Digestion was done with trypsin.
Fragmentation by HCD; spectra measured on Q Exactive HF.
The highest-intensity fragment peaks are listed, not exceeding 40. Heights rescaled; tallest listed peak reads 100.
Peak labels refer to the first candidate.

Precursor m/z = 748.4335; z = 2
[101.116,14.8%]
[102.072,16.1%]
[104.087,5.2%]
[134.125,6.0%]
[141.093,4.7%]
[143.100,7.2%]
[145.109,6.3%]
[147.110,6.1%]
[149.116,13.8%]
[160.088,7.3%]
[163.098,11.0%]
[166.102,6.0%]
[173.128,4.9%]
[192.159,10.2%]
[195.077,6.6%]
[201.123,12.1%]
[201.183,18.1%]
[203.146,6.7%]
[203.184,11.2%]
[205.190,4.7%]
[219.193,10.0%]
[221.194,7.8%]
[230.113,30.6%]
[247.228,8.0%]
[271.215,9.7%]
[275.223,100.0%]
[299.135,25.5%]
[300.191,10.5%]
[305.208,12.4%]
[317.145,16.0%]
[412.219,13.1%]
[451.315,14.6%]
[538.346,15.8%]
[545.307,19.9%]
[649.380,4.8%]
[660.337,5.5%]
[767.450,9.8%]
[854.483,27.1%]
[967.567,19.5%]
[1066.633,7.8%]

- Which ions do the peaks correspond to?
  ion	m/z
y1	451.315
y2	538.346
y4	767.450
y5	854.483
y6	967.567
y7	1066.633
b2	230.113
b3	317.145
y3-NH3	649.380
b3-H2O	299.135
b4-H2O	412.219
int SLV	300.191
intact tag	305.208

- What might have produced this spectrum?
  TQSLVISTQSK(itraq8) 99%

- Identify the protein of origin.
  D-fructose 1,6-bisphosphatase class 2/sedoheptulose 1,7-bisphosphatase (MAE_30020, B0JKN5), residues 315 to 325.

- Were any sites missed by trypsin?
  No.

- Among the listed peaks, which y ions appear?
  y1, y2, y4, y5, y6 and y7.

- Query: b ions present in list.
  b2 and b3.